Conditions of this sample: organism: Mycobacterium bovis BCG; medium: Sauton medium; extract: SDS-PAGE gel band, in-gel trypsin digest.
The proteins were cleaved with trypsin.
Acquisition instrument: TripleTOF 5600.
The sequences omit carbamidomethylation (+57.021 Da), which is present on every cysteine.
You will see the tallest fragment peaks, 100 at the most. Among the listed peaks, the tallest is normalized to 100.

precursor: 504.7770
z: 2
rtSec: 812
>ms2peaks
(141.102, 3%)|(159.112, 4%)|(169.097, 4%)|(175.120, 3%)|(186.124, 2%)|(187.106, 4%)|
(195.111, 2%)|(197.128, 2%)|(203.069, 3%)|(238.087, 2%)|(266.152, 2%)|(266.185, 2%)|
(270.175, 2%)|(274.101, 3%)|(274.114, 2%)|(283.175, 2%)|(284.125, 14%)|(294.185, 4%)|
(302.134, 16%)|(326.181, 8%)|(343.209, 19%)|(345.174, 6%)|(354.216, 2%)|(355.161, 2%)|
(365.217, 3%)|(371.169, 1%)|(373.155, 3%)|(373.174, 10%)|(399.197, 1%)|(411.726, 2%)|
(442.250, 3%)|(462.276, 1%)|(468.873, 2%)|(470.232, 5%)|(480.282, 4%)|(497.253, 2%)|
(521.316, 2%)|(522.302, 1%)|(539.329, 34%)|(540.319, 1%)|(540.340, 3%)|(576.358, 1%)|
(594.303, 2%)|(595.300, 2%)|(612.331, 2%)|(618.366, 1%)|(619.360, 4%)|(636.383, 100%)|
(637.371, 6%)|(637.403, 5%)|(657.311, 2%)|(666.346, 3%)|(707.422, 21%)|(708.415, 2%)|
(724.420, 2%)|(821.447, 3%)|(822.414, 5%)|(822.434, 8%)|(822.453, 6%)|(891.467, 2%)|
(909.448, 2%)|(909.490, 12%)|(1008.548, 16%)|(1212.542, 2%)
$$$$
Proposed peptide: VSDAPPVPAR (confidence 0.99)
Elemental formula: C44H73N13O14 | Monoisotopic mass: 1007.5400 Da | Precursor mass error: -0.5 ppm | Intensity explained: 75% | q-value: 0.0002
Explained peaks: y6+ (636.383), y5+ (539.329), y7+ (707.422), y3+ (343.209), p+ (1008.548), b3+ (302.134), b3-H2O+ (284.125), y9+ (909.490), b4+ (373.174), y3-NH3+ (326.181), y8+ (822.453), b5+ (470.232), b2+ (187.106), b2-H2O+ (169.097), y6-NH3+ (619.360), a2+ (159.112), y1+ (175.120), b7+ (666.346), internal APPV (365.217), internal PV (197.128), b4-H2O+ (355.161), y7++ (354.216), y9-H2O+ (891.467), internal APP (266.152), y8++ (411.726), y5-NH3+ (522.302), internal PPVPA (462.276)